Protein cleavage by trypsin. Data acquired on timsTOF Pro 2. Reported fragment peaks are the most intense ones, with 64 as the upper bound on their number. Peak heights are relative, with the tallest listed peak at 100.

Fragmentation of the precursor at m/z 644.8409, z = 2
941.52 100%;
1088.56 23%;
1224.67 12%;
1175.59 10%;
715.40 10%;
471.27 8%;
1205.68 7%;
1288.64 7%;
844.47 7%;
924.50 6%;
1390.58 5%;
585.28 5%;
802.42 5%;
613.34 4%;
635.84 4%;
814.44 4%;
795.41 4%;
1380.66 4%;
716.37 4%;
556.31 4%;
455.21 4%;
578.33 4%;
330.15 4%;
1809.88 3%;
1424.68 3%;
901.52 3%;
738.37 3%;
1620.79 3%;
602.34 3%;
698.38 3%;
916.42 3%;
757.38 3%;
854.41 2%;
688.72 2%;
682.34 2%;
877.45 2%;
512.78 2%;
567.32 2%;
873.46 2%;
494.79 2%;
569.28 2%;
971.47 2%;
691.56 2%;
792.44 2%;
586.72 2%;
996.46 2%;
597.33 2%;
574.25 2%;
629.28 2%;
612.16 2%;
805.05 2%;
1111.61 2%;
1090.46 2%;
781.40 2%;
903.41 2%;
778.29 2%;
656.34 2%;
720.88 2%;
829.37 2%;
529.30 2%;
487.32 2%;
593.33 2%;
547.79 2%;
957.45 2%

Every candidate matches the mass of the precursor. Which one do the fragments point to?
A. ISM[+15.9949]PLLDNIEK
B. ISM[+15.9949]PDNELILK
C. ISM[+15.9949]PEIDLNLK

C
Matched b and y fragment ions: 5 for A, 6 for B and 8 for C.

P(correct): 99%
Ion assignments:
455.21,PEID internal
471.27,y8^2+
487.32,y4
574.25,b5
602.34,y5
635.84,parent-H2O^2+
844.47,y7
924.50,y8-NH3
941.52,y8
1088.56,y9
1175.59,y10